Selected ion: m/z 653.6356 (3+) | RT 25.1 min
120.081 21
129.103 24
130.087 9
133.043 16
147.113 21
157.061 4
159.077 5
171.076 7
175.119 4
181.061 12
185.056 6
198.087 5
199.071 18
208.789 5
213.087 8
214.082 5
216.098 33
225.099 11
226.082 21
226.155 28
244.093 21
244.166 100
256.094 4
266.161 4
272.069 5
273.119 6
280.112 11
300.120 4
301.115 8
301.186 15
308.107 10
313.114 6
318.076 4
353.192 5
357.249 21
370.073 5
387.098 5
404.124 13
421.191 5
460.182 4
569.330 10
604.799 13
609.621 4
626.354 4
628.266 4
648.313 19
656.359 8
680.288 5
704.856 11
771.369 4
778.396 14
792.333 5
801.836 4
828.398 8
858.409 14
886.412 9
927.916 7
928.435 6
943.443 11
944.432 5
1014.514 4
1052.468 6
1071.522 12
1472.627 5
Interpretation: NEC[Carbamidomethyl]FLSHKDD[Carbamidomethyl]SPDLPK
Match probability: 45%
Also possible: NEC[Carbamidomethyl]FLSH[Carbamidomethyl]KDDSPDLPK - 35%; NEC[Carbamidomethyl]FLSHKD[Carbamidomethyl]DSPDLPK - 5%; something unlisted - 15%
Positional isomers that this scan does not fully resolve.
Protein's organism: Bos taurus
Measured neutral mass: 1957.885 Da
Assignments (top candidate): 147.113 -> y1, 244.166 -> y2, 357.249 -> y3, 569.330 -> y5, 656.359 -> y6, 828.398 -> y7, 943.443 -> y8, 1071.522 -> y9, 604.799 -> y10 2+, 648.313 -> y11 2+, 704.856 -> y12 2+, 778.396 -> y13 2+, 858.409 -> y14 2+, 244.093 -> b2, 404.124 -> b3, 801.836 -> b13 2+, 129.103 -> y1-H2O, 130.087 -> y1-NH3, 226.155 -> y2-H2O, 226.082 -> b2-H2O, 387.098 -> b3-NH3, 216.098 -> a2, 213.087 -> internal PD, 225.099 -> internal SH, 266.161 -> internal HK, 280.112 -> internal C[Carbamidomethyl]F-CO, 300.120 -> internal SPD, 308.107 -> internal C[Carbamidomethyl]F, 353.192 -> internal SHK, 421.191 -> internal C[Carbamidomethyl]FL, 120.081 -> F immonium, 133.043 -> C(cam) immonium

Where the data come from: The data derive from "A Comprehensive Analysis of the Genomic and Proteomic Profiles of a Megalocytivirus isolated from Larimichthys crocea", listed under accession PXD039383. Organism: Megalocytivirus sp. The sample: strain: FD201807; material: supernatant of virus-infected cells; genome: OQ475017. The protease here was trypsin. Spectra from Q Exactive HF, fragmentation method HCD.